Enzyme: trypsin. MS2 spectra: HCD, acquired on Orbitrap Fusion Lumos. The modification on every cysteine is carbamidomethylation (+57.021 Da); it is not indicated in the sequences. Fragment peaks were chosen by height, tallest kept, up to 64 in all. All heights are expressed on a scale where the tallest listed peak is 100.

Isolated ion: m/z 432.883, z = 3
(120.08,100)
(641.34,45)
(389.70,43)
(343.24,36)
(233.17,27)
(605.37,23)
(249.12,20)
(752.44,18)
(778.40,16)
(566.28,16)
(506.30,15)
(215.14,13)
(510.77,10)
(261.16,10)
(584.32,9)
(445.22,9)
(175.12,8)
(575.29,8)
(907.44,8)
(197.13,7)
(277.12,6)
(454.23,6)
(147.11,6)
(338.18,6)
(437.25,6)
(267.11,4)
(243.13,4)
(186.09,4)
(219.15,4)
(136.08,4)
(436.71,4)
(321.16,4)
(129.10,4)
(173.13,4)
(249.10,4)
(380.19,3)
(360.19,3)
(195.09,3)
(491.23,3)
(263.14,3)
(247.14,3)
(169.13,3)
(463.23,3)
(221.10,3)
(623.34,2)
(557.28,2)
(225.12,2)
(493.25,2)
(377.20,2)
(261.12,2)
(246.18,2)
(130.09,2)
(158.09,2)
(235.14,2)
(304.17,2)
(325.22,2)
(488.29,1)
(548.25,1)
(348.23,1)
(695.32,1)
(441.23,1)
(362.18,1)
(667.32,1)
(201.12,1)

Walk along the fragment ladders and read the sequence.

A neutral mass of 1295.627 Da follows from the precursor at m/z 432.883 with charge 3+.

We read the y series from the C-terminus, starting from water plus a proton (19.018):
y1 175.12: +156.10 = R
y2 338.18: +163.06 = Y
y3 437.25: +99.07 = V
y4 584.32: +147.07 = F
y5 641.34: +57.02 = G
y6 778.40: +137.06 = H
y7 907.44: +129.04 = E
From the final y ion to the whole peptide (MH+): 389.19 = residues left unassigned

Partial sequence: <389.19>EHGFVYR.

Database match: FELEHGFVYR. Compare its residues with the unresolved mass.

389.19: FEL, 389.195 by calculation
Whole peptide: calculated 1295.630 Da, measured 1295.627.

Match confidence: very strong, 99%
Assigned peaks:
| m/z | ion |
|---|---|
| 175.12 | y(1) +R |
| 338.18 | y(2) +Y |
| 437.25 | y(3) +V |
| 584.32 | y(4) +F |
| 641.34 | y(5) +G |
| 778.40 | y(6) +H |
| 389.70 | y(6)(2+) |
| 907.44 | y(7) +E |
| 454.23 | y(7)(2+) |
| 510.77 | y(8)(2+) +L |
| 575.29 | y(9)(2+) +E |
| 277.12 | b(2) +FE |
| 158.09 | y(1)-NH3 |
| 321.16 | y(2)-NH3 |
| 445.22 | y(7)-H2O(2+) |
| 566.28 | y(9)-H2O(2+) |
| 695.32 | b(6)-H2O |
| 249.12 | a(2) |
| 195.09 | internal HG |
| 215.14 | internal EL-CO |
| 219.15 | internal FV-CO |
| 225.12 | internal EL-H2O |
| 235.14 | internal VY-CO |
| 243.13 | internal EL |
| 247.14 | internal FV |
| 249.10 | internal EH-H2O |
| 263.14 | internal VY |
| 267.11 | internal EH |
| 304.17 | internal GFV |
| 362.18 | internal LEH-H2O |
| 380.19 | internal LEH |
| 441.23 | internal HGFV |
| 120.08 | Imm-F |
| 136.08 | Imm-Y |